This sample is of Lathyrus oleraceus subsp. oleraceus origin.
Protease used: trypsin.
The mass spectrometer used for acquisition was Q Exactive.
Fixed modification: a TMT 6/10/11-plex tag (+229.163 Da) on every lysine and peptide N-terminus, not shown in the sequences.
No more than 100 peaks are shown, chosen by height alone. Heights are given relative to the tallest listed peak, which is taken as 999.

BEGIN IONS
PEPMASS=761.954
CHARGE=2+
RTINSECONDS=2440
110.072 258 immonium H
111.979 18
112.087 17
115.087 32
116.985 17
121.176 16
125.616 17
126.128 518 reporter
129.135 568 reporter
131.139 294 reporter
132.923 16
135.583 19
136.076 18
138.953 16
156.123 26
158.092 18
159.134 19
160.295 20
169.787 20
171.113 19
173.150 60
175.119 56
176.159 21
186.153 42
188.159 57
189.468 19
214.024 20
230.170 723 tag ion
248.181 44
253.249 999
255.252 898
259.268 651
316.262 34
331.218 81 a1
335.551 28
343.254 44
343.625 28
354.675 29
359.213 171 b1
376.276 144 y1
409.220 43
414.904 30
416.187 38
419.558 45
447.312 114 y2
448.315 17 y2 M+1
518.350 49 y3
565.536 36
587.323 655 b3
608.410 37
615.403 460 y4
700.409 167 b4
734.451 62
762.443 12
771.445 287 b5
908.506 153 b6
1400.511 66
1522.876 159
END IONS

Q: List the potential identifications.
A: ELDIAHPAAK
Probability: 99%
Not ruled out: none found

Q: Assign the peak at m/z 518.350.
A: mz=518.350; ion=y3; description=the last 3 residues (AAK), charge 1+

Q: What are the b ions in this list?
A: b1, b3, b4, b5 and b6.

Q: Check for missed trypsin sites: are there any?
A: No missed cleavages.